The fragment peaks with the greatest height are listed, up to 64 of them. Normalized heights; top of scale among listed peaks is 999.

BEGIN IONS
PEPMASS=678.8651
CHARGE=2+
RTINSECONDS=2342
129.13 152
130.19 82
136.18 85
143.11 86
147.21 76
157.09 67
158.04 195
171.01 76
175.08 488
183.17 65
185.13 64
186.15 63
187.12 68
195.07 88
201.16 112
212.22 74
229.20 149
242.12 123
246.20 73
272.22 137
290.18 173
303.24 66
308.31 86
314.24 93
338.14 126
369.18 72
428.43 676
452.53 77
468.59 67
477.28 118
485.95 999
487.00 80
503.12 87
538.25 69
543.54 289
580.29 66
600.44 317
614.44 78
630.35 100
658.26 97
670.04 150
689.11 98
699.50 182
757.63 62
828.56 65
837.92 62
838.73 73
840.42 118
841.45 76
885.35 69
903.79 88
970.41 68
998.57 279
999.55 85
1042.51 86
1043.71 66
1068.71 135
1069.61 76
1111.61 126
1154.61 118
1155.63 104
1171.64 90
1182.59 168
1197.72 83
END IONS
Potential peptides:
- AAEDDRVAGLIAR - confident
PTMs: none
Chemical formula: C56H97N19O20
Theoretical neutral mass: 1355.7157 Da
Precursor mass error: -0.1 ppm
Matched intensity: 60%
Backbone bonds with an ion: 11 of 12
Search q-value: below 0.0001
Species: Mycolicibacterium smegmatis
Precursor neutral mass: 1355.716 Da
Peaks accounted for:
143.11 b2
157.09 y1-18
158.04 y1-17
175.08 y1
229.20 y2-17
246.20 y2
272.22 b3
369.18 b4-18
428.43 y8^2
485.95 y9^2
543.54 y10^2
600.44 y6
630.35 a6
658.26 b6
670.04 p-18^2
699.50 y7
828.56 b8
885.35 b9
998.57 b10
999.55 b10+i
1068.71 y10-17
1069.61 y10-17+i
1111.61 b11
1182.59 b12
1197.72 y11-17

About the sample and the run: Derived from Mycolicibacterium smegmatis. The proteins had been digested by trypsin. Which instrument? Orbitrap Fusion. Fragment masses are of low resolution, good to about 0.5 m/z.